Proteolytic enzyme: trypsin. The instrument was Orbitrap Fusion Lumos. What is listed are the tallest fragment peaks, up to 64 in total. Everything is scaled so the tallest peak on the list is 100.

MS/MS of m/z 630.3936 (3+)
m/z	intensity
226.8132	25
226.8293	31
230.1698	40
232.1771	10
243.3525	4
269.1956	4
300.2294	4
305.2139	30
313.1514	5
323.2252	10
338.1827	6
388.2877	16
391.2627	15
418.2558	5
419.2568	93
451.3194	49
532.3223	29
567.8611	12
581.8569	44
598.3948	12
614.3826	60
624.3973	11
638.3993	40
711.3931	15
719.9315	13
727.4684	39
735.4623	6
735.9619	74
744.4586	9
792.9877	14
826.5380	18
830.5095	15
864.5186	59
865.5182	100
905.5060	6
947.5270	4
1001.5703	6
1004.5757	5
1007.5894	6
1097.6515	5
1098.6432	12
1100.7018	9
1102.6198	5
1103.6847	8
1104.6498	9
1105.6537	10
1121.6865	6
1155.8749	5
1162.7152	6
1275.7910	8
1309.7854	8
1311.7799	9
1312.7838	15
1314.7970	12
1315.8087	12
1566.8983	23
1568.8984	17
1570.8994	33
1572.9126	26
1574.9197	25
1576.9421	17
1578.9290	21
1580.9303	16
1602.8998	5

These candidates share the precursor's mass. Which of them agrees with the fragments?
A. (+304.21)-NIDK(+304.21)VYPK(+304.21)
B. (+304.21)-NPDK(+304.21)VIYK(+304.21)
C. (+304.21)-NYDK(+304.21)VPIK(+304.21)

It's B: (+304.21)-NPDK(+304.21)VIYK(+304.21). b and y ions matched: 4 for A, 12 for B and 4 for C.

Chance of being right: 99%
Assignments: 305.2139 [tag ion], 391.2627 [a1], 419.2568 [b1], 451.3194 [y1], 532.3223 [b4²⁺], 581.8569 [b5²⁺], 614.3826 [y2], 638.3993 [b6²⁺], 719.9315 [b7²⁺], 727.4684 [y3], 735.9619 [y7²⁺], 744.4586 [int PDK(+304.21)V], 826.5380 [y4], 1162.7152 [b5], 1275.7910 [b6]